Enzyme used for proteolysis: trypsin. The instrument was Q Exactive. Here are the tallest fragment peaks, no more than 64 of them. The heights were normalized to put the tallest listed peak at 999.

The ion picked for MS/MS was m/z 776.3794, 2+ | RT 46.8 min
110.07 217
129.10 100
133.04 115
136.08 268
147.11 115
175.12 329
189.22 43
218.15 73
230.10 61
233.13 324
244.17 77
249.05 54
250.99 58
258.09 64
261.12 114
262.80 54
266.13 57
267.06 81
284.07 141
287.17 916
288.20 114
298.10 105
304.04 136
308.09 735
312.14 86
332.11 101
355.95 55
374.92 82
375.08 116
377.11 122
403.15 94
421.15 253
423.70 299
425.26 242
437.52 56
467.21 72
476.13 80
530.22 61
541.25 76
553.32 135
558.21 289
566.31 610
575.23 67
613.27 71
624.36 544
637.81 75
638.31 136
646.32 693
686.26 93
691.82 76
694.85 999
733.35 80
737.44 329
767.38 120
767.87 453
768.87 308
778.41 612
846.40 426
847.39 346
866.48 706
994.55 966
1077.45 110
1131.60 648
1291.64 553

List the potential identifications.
{"YPC[+57.0215]HQELAQHLR": 0.99}

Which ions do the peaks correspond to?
{"110.07": "imm(H)", "133.04": "imm(C(cam))", "136.08": "imm(Y)", "175.12": "y1", "230.10": "internal PC[+57.0215]-28", "233.13": "a2", "258.09": "internal PC[+57.0215]", "261.12": "b2", "266.13": "internal HQ", "288.20": "y2", "298.10": "internal C[+57.0215]H", "403.15": "b3-18", "421.15": "b3", "425.26": "y3", "530.22": "a4", "553.32": "y4", "558.21": "b4", "566.31": "y9^2+", "624.36": "y5", "637.81": "y10-17^2+", "646.32": "y10^2+", "686.26": "b5", "694.85": "y11^2+", "737.44": "y6", "767.38": "precursor-18^2+", "767.87": "precursor-17^2+", "866.48": "y7", "994.55": "y8", "1131.60": "y9", "1291.64": "y10"}

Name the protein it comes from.
Putative vitellogenin-2 (A0A4D5RGL4, Ixodes scapularis), residues 626 to 637; it is shared, with other genes numbering 2.

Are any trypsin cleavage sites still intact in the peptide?
None present.